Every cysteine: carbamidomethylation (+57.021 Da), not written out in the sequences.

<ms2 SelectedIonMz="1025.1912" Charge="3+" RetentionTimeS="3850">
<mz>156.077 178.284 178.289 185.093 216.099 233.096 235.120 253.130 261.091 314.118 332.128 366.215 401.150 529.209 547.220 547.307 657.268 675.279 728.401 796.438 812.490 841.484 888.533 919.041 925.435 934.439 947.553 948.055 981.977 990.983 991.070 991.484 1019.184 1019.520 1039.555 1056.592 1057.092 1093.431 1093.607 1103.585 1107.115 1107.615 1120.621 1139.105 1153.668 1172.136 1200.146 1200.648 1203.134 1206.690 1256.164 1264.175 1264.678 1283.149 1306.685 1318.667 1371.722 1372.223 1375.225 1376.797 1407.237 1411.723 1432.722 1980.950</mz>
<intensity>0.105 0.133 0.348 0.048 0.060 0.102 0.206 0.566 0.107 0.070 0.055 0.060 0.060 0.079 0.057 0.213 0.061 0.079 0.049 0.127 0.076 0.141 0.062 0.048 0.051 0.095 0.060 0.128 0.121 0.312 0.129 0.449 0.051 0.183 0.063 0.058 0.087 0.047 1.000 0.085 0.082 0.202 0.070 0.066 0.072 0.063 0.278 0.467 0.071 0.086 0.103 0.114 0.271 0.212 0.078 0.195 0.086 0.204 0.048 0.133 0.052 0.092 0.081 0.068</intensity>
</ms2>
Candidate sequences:
* EMASQQGETMSGPLHIGLIPTVGPYLLPH (99%)
Mods: none
Elemental formula: C137H217N35O41S2
Monoisotopic mass: 3072.5413 Da
Intensity explained: 76%
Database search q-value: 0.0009
Taxon: Escherichia coli
Peptide ends: one end was not made by the enzyme
Peak assignments: y10 (1093.607), y2 (253.130), y23(2+) isotope (1200.648), b19(2+) isotope (991.484), b19(2+) (990.983), y23(2+) (1200.146), y24(2+) isotope (1264.678), y10(2+) (547.307), y2-18 (235.120), y26(2+) isotope (1372.223), y21(2+) isotope (1107.615), parent-17(3+) (1019.520), y13 (1376.797), y19(2+) (991.070), y18(2+) isotope (948.055), y7 (796.438), b19-18(2+) (981.977), y24(2+) (1264.175), b2 (261.091), y1 (156.077), a2 (233.096), b18(2+) (934.439), y20(2+) isotope (1057.092), y26(2+) (1371.722), y11 (1206.690), y21(2+) (1107.115), b5-18 (529.209), b6 (675.279), b3-18 (314.118), b19 (1980.950), b6-18 (657.268), internal-SQ (216.099), y3 (366.215), y18(2+) (947.553), b4-18 (401.150), y20(2+) (1056.592), b5 (547.220), b3 (332.128), y27(2+) (1407.237), parent-18(3+) (1019.184), b18-18(2+) (925.435), y17(2+) (919.041), b10 (1093.431)

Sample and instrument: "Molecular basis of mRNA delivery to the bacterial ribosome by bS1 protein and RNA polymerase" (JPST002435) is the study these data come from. Taxonomy: Escherichia coli. Recorded for this sample: fraction: peptide SEC fraction 6. For digestion, trypsin was used. Instrument and fragmentation method: Orbitrap Fusion Lumos, HCD.